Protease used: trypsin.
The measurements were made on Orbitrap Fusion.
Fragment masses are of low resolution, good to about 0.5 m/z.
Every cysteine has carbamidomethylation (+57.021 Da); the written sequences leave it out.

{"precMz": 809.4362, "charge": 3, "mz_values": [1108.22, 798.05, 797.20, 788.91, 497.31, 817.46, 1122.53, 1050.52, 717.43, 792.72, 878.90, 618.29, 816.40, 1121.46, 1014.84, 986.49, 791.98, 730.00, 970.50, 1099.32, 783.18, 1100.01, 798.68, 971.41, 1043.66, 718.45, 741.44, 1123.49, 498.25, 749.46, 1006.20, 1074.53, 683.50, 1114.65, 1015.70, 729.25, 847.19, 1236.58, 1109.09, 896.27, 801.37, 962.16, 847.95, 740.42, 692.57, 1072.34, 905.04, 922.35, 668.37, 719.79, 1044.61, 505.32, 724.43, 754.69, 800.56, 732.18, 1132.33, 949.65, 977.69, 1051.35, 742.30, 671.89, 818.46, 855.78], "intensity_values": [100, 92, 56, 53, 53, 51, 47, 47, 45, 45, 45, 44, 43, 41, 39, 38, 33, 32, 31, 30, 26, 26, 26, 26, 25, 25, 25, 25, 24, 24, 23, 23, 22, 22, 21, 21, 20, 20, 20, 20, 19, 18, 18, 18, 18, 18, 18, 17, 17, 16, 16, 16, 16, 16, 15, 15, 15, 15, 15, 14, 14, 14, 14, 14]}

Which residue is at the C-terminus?
K, lysine.

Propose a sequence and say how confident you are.
VLDAGSQNGKPSGTANIVVLQTEK (firm)

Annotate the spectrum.
y4	505.32
y5	618.29
b15-H2O(2+)	683.50
b15(2+)	692.57
y6	717.43
y6 M+1	718.45
y14(2+)	729.25
b16-H2O(2+)	740.42
b16(2+)	749.46
y15(2+)	792.72
y7	816.40
b18(2+)	855.78
y17(2+)	878.90
b19(2+)	905.04
b10	970.50
y19(2+)	986.49
y20(2+)	1014.84
y9	1043.66
y9 M+1	1044.61
y21(2+) or b11-NH3	1050.52
y10	1114.65